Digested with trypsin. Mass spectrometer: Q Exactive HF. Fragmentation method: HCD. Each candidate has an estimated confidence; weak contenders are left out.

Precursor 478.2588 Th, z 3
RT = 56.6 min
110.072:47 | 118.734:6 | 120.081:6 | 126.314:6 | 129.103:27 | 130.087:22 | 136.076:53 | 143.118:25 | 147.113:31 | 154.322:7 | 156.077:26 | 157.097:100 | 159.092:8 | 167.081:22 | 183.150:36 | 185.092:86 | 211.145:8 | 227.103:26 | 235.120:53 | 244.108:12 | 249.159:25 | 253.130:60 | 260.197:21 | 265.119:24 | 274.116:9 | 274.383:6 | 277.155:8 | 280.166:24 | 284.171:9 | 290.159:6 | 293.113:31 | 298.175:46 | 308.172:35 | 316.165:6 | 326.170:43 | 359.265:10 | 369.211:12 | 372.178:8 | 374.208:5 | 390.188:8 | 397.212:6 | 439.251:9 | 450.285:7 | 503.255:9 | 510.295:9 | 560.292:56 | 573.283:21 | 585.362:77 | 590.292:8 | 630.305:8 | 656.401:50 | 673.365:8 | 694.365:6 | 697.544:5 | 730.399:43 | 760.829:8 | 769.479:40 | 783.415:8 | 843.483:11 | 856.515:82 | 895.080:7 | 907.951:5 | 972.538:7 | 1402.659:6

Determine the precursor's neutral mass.
Subtract 1.00728 from the m/z and multiply the result by 3: 1431.755 Da.

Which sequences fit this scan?
SPIYELGLGLHPH - 0.99

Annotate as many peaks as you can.
* 110.072 = immonium H
* 136.076 = immonium Y
* 156.077 = y(1)
* 157.097 = a(2)
* 167.081 = b(2)-H2O
* 183.150 = internal PI-CO
* 185.092 = b(2)
* 211.145 = internal PI
* 235.120 = y(2)-H2O
* 249.159 = internal IY-CO
* 253.130 = y(2)
* 265.119 = internal YE-CO
* 277.155 = internal IY
* 280.166 = b(3)-H2O
* 293.113 = internal YE
* 298.175 = b(3)
* 308.172 = internal GLH
* 372.178 = y(3)-H2O
* 374.208 = internal PIY
* 390.188 = y(3)
* 560.292 = y(5)
* 730.399 = y(7)
* 843.483 = y(8)
* 972.538 = y(9)

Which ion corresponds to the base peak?
mz=157.097; ion=a(2); description=the first 2 residues (SP), charge 1+, minus CO

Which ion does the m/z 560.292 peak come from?
The peak at m/z 560.292 is assigned to y(5), which represents the last 5 residues (GLHPH), charge 1+.